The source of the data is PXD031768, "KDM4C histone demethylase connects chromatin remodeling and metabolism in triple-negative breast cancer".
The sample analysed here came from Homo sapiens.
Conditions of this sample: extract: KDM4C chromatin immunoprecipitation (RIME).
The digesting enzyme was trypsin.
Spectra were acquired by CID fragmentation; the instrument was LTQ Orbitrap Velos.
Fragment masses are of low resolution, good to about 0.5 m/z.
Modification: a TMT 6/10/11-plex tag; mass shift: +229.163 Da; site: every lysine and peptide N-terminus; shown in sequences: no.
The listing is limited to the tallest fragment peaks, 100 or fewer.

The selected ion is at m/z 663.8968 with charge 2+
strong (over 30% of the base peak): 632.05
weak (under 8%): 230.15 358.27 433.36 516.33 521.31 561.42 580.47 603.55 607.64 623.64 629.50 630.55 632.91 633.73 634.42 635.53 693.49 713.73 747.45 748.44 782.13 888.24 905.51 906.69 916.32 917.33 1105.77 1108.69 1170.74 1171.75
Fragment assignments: y2 = 433.36, b3 = 634.42, b4 = 747.45, b3 iso1 = 635.53, b4 iso1 = 748.44
Potential peptides: {"QYLIM(ox)GK": "90%"}
Modifications: oxidation on M5
Chemical formula: C55[13C]8H105N11[15N]2O15S
Calculated mass: 1325.7783 Da
Matched intensity: 6%
Residues whose order the peaks leave open: Q1-L3, G6-K7